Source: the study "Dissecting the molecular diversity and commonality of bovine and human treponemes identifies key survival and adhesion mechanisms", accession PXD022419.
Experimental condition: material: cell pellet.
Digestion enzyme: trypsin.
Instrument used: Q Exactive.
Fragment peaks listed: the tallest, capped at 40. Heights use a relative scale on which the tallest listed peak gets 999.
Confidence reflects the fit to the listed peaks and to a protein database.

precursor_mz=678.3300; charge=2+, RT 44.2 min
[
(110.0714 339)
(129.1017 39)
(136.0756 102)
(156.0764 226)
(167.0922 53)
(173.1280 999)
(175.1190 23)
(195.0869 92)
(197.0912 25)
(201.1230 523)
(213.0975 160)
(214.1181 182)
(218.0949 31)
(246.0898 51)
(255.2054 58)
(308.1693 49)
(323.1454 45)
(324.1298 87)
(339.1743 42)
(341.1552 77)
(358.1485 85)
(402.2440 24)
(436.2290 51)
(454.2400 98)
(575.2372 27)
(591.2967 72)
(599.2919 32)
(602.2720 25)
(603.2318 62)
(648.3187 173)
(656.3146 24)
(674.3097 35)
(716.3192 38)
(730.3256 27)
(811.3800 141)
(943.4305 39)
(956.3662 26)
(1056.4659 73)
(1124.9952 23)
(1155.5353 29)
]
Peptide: SIVNMYGHLQGH (0.99)
Mods: none; Precursor mass error: +0.2 ppm; Explained intensity: 86%; Bonds covered: 9 of 11; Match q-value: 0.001; Measured neutral mass: 1354.645 Da; Specificity: one end was not made by the enzyme; Order not shown by the fragments: S1-I2, N4-M5
Fragment annotation:
[
(110.0714 339) immonium H
(129.1017 39) ?
(136.0756 102) immonium Y
(156.0764 226) y1
(167.0922 53) ?
(173.1280 999) a2
(175.1190 23) ?
(195.0869 92) y2-H2O
(197.0912 25) ?
(201.1230 523) b2
(213.0975 160) y2
(214.1181 182) VN internal
(218.0949 31) NM-CO internal
(246.0898 51) NM internal
(255.2054 58) ?
(308.1693 49) GHL internal
(323.1454 45) y3-H2O
(324.1298 87) y3-NH3
(339.1743 42) ?
(341.1552 77) y3
(358.1485 85) YGH internal
(402.2440 24) ?
(436.2290 51) y4-H2O
(454.2400 98) y4
(575.2372 27) ?
(591.2967 72) y5
(599.2919 32) ?
(602.2720 25) ?
(603.2318 62) ?
(648.3187 173) y6
(656.3146 24) ?
(674.3097 35) ?
(716.3192 38) ?
(730.3256 27) ?
(811.3800 141) y7
(943.4305 39) ?
(956.3662 26) ?
(1056.4659 73) y9
(1124.9952 23) ?
(1155.5353 29) y10
]